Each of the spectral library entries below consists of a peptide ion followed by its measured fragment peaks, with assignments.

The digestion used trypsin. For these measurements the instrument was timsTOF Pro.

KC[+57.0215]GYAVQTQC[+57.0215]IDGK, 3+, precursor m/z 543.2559
246.13	10	?
272.45	8	?
280.47	10	?
309.39	10	?
322.15	11	?
334.35	17	?
335.21	14	?
343.14	19	?
347.36	10	?
350.16	9	?
353.22	8	?
354.13	9	?
381.12	22	C[+57.0215]GY internal
409.18	8	?
411.69	16	?
419.49	12	?
424.17	16	?
432.25	22	y4
443.21	14	?
445.57	13	?
454.20	13	?
471.24	13	?
475.73	11	?
481.22	17	a4
483.17	8	?
491.22	10	?
494.20	14	?
502.18	10	?
509.22	16	b4
523.23	8	?
524.22	15	?
563.23	8	b5-NH3
571.31	9	?
580.25	34	b5
580.27	26	?
592.28	62	y5
616.23	9	?
616.28	11	?
651.33	9	a6
652.33	11	?
661.31	10	b6-H2O
662.30	15	b6-NH3
667.26	10	?
679.33	100	b6
702.33	15	y6-H2O
703.30	42	y6-NH3
720.33	37	y6
740.32	8	?
742.16	8	?
745.29	9	?
746.32	10	?
760.33	9	?
789.38	10	b7-H2O
804.37	8	y7-NH3
807.37	12	b7
808.38	14	?
821.38	99	y7
822.45	9	?
847.41	8	?
859.37	9	?
897.37	11	?
903.41	9	?
932.45	9	?
949.43	9	y8
Confidence: confident, 99%